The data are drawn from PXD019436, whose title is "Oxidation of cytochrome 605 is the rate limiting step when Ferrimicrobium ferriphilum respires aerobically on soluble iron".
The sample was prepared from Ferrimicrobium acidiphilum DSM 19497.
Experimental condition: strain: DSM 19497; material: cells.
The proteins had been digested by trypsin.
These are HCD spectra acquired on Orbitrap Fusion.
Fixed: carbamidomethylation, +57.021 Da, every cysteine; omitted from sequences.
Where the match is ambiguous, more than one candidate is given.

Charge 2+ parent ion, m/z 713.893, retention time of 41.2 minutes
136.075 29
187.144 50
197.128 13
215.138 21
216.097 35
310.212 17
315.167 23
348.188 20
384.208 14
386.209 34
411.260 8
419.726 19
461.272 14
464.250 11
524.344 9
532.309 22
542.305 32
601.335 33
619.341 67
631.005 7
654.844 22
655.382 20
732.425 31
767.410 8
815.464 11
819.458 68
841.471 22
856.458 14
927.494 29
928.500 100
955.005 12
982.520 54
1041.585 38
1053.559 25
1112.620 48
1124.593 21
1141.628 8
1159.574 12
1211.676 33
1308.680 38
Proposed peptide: SQVAISWLGVGPGR (prob. 99%)
Formula: C64H103N19O18 | Calculated mass: 1425.7728 Da | Matched intensity: 35% | Bond coverage: 8 of 13 | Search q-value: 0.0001 | Protein: Adenylosuccinate synthetase (purA, A0A0D8FY96) | Position in protein: 405-418 | Protein's organism: Ferrimicrobium acidiphilum | Precursor neutral mass: 1425.771 Da
Annotated peaks:
- y6, 542.31
- y7, 655.38
- y8, 841.47
- y9, 928.50
- y11, 1112.62
- y12, 1211.68
- b2, 216.10
- b3, 315.17
- b4, 386.21
- b10, 1041.59